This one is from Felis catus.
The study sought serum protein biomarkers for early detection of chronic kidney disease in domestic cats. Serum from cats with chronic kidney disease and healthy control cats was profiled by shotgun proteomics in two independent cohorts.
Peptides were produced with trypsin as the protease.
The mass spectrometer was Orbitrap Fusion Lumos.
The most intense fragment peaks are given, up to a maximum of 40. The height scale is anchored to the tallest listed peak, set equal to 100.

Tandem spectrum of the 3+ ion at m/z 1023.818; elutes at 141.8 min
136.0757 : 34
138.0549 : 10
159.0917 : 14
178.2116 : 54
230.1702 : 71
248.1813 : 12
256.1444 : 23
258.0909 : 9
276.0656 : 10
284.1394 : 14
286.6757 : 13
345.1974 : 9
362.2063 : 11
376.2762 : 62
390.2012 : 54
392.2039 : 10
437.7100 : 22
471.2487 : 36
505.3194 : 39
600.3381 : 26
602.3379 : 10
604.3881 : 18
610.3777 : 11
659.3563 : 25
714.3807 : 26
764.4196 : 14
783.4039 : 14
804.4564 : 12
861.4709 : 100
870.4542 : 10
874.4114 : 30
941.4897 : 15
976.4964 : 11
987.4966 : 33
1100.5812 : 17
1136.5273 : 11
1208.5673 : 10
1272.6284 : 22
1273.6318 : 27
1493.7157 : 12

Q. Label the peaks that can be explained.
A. 376.2762 y1+ +K(tmt), 505.3194 y2+ +E, 604.3881 y3+ +V, 764.4196 y4+ +C(cam), 861.4709 y5+ +P, 976.4964 y6+ +D, 1136.5273 y7+ +C(cam), 390.2012 b1+ +(tmt)-C(cam), 600.3381 b3+ +PI, 714.3807 b4+ +N, 874.4114 b5+ +C(cam), 987.4966 b6+ +L, 1100.5812 b7+ +L, 1272.6284 b9+ +GD, 362.2063 a1+, 256.1444 int PW-CO, 258.0909 int PC(cam), 276.0656 int C(cam)D, 284.1394 int PW, 136.0757 imm. Y, 159.0917 imm. W, 230.1702 cleaved tag, 1273.6318 b9+ iso1

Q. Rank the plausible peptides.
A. (tmt)-C(cam)PINC(cam)LLGDYGPWSAC(cam)DPC(cam)VEK(tmt)
P(correct): 99%
Close rivals: none in contention

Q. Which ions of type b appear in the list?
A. b1, b3, b4, b5, b6, b7 and b9.